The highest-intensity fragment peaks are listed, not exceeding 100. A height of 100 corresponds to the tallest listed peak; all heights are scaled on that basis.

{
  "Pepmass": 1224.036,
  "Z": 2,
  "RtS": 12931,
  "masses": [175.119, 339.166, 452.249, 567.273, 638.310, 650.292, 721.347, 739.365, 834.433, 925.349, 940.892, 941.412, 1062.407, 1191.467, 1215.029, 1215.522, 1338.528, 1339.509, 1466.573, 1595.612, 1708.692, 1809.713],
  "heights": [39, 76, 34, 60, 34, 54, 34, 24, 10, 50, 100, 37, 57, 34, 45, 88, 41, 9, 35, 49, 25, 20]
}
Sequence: [Gln->pyro-Glu]-QQVLDATLEQFEHC[Carbamidomethyl]DNMTER, probability 0.99
Modified residues: cyclisation to pyroglutamate on the N-terminus and carbamidomethylation on C14 | Chemical formula: C101H155N29O38S2 | Monoisotopic mass: 2446.0529 Da | Protein: Aminopeptidase N (pepN, Q88LB8) | Protein's organism: Pseudomonas putida | Measured neutral mass: 2446.057 Da
Fragment matches:
175.12  y(1)
650.29  y(5)
925.35  y(7)
1062.41  y(8)
1191.47  y(9)
1338.53  y(10)
1466.57  y(11)
1595.61  y(12)
1708.69  y(13)
940.89  y(15)^2
339.17  b(3)
452.25  b(4)
567.27  b(5)
638.31  b(6)
739.37  b(7)
721.35  b(7)-H2O
834.43  b(8)-H2O
1215.03  precursor-H2O^2
1215.52  precursor-NH3^2

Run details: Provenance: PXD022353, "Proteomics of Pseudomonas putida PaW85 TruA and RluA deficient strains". The sample analysed here came from Pseudomonas putida KT2440. Protease for the digest: trypsin. Mass spectrometer used: LTQ Orbitrap XL.